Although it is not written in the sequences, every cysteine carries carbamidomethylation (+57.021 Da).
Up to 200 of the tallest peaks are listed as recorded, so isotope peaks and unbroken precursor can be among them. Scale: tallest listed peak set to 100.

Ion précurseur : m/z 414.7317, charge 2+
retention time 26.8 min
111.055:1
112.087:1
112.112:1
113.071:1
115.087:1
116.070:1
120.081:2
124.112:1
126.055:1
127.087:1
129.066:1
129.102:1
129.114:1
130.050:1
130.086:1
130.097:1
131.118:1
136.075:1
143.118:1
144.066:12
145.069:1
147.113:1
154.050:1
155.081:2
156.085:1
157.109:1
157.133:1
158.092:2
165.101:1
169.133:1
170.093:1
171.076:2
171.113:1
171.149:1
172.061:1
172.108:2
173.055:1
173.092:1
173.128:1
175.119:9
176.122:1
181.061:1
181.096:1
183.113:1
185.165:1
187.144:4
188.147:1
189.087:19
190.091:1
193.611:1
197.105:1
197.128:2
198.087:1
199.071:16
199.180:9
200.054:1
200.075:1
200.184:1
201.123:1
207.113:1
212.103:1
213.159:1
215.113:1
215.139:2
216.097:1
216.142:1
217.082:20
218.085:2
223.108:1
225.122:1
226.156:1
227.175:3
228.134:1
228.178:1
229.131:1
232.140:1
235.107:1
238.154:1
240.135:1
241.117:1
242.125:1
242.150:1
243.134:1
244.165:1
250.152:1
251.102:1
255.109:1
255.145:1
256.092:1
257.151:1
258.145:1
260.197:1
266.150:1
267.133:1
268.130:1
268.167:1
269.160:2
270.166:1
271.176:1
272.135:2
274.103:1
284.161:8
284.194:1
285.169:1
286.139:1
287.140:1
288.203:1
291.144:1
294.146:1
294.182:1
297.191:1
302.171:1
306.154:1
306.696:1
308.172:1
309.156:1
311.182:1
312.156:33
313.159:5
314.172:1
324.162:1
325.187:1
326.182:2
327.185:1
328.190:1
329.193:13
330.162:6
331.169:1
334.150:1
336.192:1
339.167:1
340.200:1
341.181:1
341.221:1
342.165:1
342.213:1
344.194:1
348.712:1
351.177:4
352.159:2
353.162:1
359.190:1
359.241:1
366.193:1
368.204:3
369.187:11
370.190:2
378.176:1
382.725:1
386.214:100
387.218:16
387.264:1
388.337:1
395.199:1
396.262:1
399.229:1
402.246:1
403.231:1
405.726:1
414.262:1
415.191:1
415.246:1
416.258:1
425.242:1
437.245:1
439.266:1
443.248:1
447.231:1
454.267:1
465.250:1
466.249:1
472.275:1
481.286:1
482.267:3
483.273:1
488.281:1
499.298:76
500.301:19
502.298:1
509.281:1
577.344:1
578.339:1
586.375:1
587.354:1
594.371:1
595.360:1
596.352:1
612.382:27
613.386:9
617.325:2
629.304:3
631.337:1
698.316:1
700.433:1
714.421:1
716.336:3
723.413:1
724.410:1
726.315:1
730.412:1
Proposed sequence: DTLLGPGR
Est. probability: 0.99
Elemental formula: C35H61N11O12
Calculated monoisotopic mass: 827.4501 Da
Mass error: -1.5 ppm
Matched intensity: 80%
Bonds covered: 6 of 7
Stretches of unproven order: D1-T2
Fragment annotation:
- y1, 175.119
- y2, 232.140
- y3, 329.193
- y4, 386.214
- y4^2+, 193.611
- y5, 499.298
- y5^2+, 250.152
- y6, 612.382
- y6^2+, 306.696
- b2, 217.082
- b3, 330.162
- b4, 443.248
- y1-H2O, 157.109
- y1-NH3, 158.092
- y2-NH3, 215.113
- y3-H2O, 311.182
- y4-H2O, 368.204
- y4-NH3, 369.187
- y6-NH3, 595.360
- b2-H2O, 199.071
- b3-H2O, 312.156
- b4-H2O, 425.242
- a2, 189.087
- a3, 302.171
- parent-H2O^2+, 405.726
- internal GP-CO, 127.087
- internal LG-CO, 143.118
- internal GP, 155.081
- internal LG, 171.113
- internal TL-CO, 187.144
- internal TL-H2O, 197.128
- internal LL-CO, 199.180
- internal GPG, 212.103
- internal TL, 215.139
- internal LL, 227.175
- internal LGP, 268.167
- internal LGPG, 325.187
- Imm-R-NH3, 112.087
- Imm-R, 129.114
- internal GP iso1, 156.085
- y1 iso1, 176.122
- internal TL-CO iso1, 188.147
- a2 iso1, 190.091
- b2-H2O iso1, 200.075
- internal LL-CO iso1, 200.184
- internal TL iso1, 216.142
- b2 iso1, 218.085
- internal LL iso1, 228.178
- b3-H2O iso1, 313.159
- b3 iso1, 331.169
- y4-NH3 iso1, 370.190
- y4 iso1, 387.218
- y5 iso1, 500.301
- y6 iso1, 613.386
Apparently also in the isolation window: VLDVVER/2 at m/z 415.24, with b2 213.159, y3 403.231, y4 502.298, y5 617.325, y6 730.412

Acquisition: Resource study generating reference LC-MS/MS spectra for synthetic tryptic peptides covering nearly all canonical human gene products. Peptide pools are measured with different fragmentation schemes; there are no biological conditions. Fragmented by HCD. No biological sample was used; the peptides were synthesised.